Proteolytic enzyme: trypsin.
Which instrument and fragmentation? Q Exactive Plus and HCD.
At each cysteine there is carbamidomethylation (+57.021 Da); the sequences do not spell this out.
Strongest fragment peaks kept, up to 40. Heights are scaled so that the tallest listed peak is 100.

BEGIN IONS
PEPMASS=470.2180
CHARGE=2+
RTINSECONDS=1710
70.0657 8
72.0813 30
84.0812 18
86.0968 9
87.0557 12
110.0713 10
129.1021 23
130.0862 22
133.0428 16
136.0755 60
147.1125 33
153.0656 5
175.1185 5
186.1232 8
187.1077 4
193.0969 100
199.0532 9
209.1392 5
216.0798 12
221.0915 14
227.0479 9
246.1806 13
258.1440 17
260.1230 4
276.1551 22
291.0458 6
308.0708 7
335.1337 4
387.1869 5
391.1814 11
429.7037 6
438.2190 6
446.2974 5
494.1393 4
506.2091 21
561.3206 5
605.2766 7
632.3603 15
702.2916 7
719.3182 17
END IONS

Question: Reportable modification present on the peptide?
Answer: Yes. The peptide carries the following: oxidation on M2.

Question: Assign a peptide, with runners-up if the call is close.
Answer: CM(+15.99)ADTVVK
Est. probability: 0.99
Alternative assignments: n/a

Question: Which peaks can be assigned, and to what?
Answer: imm. V (72.08), imm. K-NH3 (84.08), y1-H2O (129.10), y1-NH3 (130.09), a1 (133.04), y1 (147.11), y2 (246.18), b2 (308.07), int(ADTV) (387.19), precursor-CH4SO++ (438.22), y4 (446.30), b4 (494.14), y5 (561.32), y6 (632.36)

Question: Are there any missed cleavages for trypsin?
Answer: No, none.